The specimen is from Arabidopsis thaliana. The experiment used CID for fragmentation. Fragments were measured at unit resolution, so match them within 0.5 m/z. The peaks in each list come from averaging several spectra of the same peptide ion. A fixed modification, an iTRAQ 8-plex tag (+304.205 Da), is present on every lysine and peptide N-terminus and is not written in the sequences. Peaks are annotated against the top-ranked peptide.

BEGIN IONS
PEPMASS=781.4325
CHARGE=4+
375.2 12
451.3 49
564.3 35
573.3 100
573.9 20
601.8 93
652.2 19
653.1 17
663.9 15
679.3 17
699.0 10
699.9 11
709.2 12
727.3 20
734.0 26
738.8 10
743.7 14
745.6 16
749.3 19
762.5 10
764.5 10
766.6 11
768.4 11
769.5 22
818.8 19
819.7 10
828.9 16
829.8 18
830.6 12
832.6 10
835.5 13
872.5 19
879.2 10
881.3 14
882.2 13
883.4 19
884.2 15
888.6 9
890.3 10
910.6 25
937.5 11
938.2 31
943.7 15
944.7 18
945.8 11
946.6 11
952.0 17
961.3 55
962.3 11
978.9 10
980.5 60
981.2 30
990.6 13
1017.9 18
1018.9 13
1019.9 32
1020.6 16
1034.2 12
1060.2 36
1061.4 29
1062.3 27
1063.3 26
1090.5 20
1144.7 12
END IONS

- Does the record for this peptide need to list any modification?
  No, none to report.

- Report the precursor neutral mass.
  It is 3121.701 Da, since (m/z − 1.00728) × 4 gives that value.

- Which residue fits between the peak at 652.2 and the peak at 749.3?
  For a gap of 97.1, the match is proline (P), with residue mass 97.1.

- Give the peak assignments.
  * 451.3 = y1+
* 652.2 = y3+
* 749.3 = y4+
* 573.3 = y8++
* 601.8 = y9++
* 818.8 = y13++
* 883.4 = y14++
* 990.6 = y16++
* 1034.2 = y17++
* 1090.5 = y18++
* 943.7 = b6+
* 828.9 = b13++
* 910.6 = b14++
* 961.3 = b15++
* 980.5 = b16-H2O++

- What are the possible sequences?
  ADLLILLSDVEGLYTGPPSDPNSK (confidence 0.99)

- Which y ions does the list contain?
  y1, y3, y4, y8, y9, y13, y14, y16, y17 and y18.